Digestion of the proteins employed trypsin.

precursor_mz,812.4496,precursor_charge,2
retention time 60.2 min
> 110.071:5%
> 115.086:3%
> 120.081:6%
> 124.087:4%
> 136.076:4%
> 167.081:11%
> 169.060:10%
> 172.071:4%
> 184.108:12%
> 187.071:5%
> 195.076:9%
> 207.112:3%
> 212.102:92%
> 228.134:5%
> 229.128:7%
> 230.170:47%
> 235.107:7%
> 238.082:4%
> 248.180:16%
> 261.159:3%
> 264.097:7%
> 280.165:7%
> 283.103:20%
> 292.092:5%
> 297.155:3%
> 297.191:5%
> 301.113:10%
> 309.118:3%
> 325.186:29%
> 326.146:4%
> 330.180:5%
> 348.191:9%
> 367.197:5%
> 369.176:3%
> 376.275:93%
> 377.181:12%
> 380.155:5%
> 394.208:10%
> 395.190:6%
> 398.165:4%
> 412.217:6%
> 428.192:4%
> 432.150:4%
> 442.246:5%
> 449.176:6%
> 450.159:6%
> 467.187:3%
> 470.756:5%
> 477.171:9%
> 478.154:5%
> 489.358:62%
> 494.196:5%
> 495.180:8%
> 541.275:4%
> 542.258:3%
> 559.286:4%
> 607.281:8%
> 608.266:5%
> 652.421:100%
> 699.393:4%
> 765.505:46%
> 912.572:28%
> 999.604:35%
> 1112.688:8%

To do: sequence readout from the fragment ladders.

The precursor at m/z 812.4496 with charge 2+ has a neutral mass of 1622.885 Da.

For the y series, read from the C-terminus and start from water plus a proton (19.018):
y1 376.275: +357.257 = K(+229.16)
y2 489.358: +113.083 = L/I
y3 652.421: +163.063 = Y
y4 765.505: +113.084 = L/I
y5 912.572: +147.067 = F
y6 999.604: +87.032 = S
y7 1112.688: +113.084 = L/I
Step from the last y ion to MH+: 511.20 = an unresolved gap

Start at 1.007 (a proton) and follow the b series from the N-terminus:
b ion 187.071: +186.064 = a gap, perhaps W, or A + D, or E + G
b ion 301.113: +114.042 = N
b ion 398.165: +97.052 = P

Across the two ladders, b 398.165 to the complement of y 1112.688: 114.05 = N

Sequence with mass gaps: {186.064}NPNLSFLYLK(tmt). L stands for leucine or isoleucine, which have the same mass.

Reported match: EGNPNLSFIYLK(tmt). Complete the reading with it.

EG weighs 186.064, for the gap of 186.064.
Peptide mass: 1622.887 Da (calculated).

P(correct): 0.99
Ions assigned:
120.081: imm F
136.076: imm Y
169.060: b2-H2O+
172.071: GN internal
184.108: NP-CO internal
187.071: b2+
207.112: SF-CO internal
212.102: NP internal
228.134: NL internal
230.170: tag ion
235.107: SF internal
261.159: FI internal
283.103: b3-H2O+
301.113: b3+
325.186: PNL internal
326.146: NPN internal
330.180: LSF-H2O internal
348.191: LSF internal
376.275: y1+
380.155: b4-H2O+
398.165: b4+
412.217: PNLS internal
489.358: y2+
494.196: b5-H2O+
495.180: b5-NH3+
559.286: PNLSF internal
607.281: b6-H2O+
608.266: b6-NH3+
652.421: y3+
765.505: y4+
912.572: y5+
999.604: y6+
1112.688: y7+